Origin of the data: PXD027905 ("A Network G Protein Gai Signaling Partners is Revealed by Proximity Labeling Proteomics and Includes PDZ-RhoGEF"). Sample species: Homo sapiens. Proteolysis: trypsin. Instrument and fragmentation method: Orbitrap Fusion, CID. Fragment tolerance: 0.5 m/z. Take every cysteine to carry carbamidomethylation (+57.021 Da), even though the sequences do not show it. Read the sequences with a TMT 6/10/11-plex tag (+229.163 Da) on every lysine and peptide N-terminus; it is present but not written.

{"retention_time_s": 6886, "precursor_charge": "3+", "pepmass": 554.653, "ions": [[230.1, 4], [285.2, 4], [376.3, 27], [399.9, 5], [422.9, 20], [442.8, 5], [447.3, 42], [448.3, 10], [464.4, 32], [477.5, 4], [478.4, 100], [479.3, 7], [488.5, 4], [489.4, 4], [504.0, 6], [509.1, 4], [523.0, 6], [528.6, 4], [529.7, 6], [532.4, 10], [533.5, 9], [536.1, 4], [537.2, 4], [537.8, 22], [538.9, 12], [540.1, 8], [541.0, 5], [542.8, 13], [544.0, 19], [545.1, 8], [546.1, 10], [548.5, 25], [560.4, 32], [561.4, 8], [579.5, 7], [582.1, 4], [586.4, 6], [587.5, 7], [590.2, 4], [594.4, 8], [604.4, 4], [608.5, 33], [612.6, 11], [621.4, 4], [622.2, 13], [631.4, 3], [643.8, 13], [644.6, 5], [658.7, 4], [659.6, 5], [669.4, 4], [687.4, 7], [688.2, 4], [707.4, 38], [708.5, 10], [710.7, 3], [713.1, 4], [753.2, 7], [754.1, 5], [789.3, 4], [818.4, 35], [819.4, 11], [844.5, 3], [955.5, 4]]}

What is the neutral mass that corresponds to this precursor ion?
Mass (neutral) 1660.937 Da, computed as (m/z − 1.00728) × 3.

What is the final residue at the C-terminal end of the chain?
K, that is, lysine.

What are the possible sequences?
DLQTMHFLAK
P(correct): 0.99

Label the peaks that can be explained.
478.4 is b6 2+, 447.3 is y2, 707.4 is y4, 818.4 is b5, 608.5 is b8 2+, 560.4 is y3, 376.3 is y1, 422.9 is y5 2+, 542.8 is b7-H2O 2+, 643.8 is b9 2+, 819.4 is b5 isotope, 708.5 is y4 isotope, 448.3 is y2 isotope, 561.4 is y3 isotope, 687.4 is b4, 586.4 is b3, 669.4 is b4-H2O, 955.5 is b6, 844.5 is y5

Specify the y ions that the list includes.
y1, y2, y3, y4 and y5.

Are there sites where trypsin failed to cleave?
No, none.

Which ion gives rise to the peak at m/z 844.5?
For m/z 844.5, the assignment is y5: the last 5 residues (HFLAK), charge 1+.

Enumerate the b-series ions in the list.
b3, b4, b5, b6, b8 and b9.